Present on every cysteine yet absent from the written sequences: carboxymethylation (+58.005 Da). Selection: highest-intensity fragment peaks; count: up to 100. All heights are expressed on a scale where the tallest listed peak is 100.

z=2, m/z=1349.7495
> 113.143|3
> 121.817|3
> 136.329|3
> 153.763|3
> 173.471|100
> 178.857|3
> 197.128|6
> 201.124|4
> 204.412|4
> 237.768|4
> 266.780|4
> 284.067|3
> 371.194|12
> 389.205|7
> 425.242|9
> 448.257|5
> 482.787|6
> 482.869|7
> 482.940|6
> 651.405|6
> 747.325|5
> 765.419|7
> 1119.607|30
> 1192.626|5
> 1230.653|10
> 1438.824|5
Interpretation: ISTSLPVLDLIDAIQPGSINYDLLK 60%
Fragment annotation: 1119.607 y10, 371.194 b4-H2O, 1230.653 y11-NH3, 425.242 int PVLD, 389.205 b4, 765.419 y6, 651.405 int PVLDLI, 201.124 b2

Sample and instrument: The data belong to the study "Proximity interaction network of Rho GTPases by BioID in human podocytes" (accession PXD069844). The sample under study is from Homo sapiens. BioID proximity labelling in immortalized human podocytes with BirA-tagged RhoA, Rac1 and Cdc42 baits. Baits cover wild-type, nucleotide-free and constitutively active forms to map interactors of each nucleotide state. Recorded for this sample: material: immortalized podocytes, streptavidin pulldown; treatment: BioID bait Cdc42; genotype: wild type. Digest: trypsin. Recorded on Orbitrap Fusion.